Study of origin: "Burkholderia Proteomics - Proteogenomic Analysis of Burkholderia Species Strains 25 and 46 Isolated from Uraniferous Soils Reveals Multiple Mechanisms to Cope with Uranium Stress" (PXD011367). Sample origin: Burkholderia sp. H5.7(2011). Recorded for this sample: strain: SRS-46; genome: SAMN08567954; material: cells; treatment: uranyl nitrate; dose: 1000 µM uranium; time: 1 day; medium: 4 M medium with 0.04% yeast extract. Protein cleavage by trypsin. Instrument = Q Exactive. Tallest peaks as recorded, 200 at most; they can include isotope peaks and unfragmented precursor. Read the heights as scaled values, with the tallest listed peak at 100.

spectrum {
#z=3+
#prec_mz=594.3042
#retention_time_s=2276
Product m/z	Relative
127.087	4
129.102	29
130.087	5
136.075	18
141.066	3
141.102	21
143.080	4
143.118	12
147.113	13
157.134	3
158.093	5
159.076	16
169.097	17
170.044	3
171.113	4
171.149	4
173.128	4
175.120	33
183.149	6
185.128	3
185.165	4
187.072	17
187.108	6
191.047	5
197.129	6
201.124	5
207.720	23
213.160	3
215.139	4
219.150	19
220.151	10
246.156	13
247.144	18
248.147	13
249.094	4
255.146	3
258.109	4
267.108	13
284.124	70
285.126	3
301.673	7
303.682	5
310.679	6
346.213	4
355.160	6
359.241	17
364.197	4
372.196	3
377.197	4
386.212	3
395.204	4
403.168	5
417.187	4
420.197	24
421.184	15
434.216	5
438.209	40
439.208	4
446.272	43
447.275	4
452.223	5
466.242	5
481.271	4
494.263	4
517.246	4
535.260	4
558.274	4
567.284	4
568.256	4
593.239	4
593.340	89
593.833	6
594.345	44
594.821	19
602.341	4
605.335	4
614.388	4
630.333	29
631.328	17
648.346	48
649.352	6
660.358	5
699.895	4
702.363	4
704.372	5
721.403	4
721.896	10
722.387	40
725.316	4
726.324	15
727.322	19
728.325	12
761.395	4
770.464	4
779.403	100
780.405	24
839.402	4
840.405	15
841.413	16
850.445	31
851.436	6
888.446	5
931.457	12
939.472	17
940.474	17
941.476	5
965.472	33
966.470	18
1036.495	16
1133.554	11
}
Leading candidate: EHK[+43.0058]PLPADAGEFSLAR
Confidence: 90%
Modifications: carbamylation on K3
Molecular formula: C78H121N23O25
Precursor mass error: +0.2 ppm
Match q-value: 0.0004
Order not fixed by the main ion series: E1-H2, E11-F12
Fragment ions:
y1	175.120
y2	246.156
y3	359.241
y4	446.272
y6	722.387
y7	779.403
y8	850.445
y9	965.472
y10	1036.495
y11	1133.554
y11++	567.284
b2	267.108
b3	438.209
b4	535.260
b5	648.346
b8	931.457
b8++	466.242
y1-NH3	158.093
y6-H2O	704.372
y7-H2O	761.395
y11-H2O++	558.274
b2-H2O	249.094
b3-H2O	420.197
b3-NH3	421.184
b4-H2O	517.246
b5-H2O	630.333
b5-NH3	631.328
b6-H2O++	364.197
internal PA-CO	141.102
internal LA-CO	157.134
internal AD-CO	159.076
internal PA	169.097
internal SL-CO	173.128
internal LA	185.128
internal AD	187.072
internal SL	201.124
internal ADA	258.109
internal PAD	284.124
internal PADA	355.160
internal PLPAD	494.263
internal PAD 13C	285.126
y4 13C	447.275
b5 13C	649.352
y7 13C	780.405
y9 13C	966.470